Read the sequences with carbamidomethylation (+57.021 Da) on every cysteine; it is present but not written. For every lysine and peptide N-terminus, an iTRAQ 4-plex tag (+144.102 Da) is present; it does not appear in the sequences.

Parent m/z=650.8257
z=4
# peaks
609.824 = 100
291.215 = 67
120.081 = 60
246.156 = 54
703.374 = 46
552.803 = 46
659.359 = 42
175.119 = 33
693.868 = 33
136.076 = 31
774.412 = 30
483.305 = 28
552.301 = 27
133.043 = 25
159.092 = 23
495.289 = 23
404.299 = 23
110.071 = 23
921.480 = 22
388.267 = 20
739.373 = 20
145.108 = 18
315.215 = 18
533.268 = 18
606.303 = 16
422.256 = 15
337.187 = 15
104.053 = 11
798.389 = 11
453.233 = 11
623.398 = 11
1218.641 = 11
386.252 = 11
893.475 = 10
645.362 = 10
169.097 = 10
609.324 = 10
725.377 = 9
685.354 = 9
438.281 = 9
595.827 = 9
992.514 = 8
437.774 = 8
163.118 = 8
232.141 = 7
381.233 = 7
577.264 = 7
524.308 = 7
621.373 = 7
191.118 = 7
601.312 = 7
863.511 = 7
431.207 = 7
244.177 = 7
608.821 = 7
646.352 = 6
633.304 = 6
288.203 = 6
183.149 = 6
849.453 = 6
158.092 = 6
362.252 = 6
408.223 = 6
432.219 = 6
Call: KICALDDNVCMAFAGLTADAR, probability 99%
PTMs: only the fixed ones | Theoretical neutral mass: 2599.2800 Da | Precursor error: -2.4 ppm | Matched intensity: 52% | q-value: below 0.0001 | Protein: Proteasome subunit alpha type-7 (Psma7, Q9Z2U0) | Organism: Mus musculus | Neutral mass: 2599.274 Da | Order taken from the database: K1-A4, A18-D19
Interpreted peaks: 175.119 [y1], 246.156 [y2], 432.219 [y4], 533.268 [y5], 646.352 [y6], 703.374 [y7], 774.412 [y8], 921.480 [y9], 992.514 [y10], 381.233 [b4++], 437.774 [b5++], 495.289 [b6++], 552.803 [b7++], 1218.641 [b8], 609.824 [b8++], 659.359 [b9++], 739.373 [b10++], 158.092 [y1-NH3], 601.312 [b8-NH3++], 104.053 [Imm-M], 120.081 [Imm-F], 133.043 [Imm-C(cam)], 145.108 [intact tag]

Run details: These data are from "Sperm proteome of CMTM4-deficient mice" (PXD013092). The specimen is from Mus musculus. Experimental condition: material: sperm; itraq mix: Cmtm4 knockout and wild type. Proteins were cut into peptides with trypsin. Run on Q Exactive.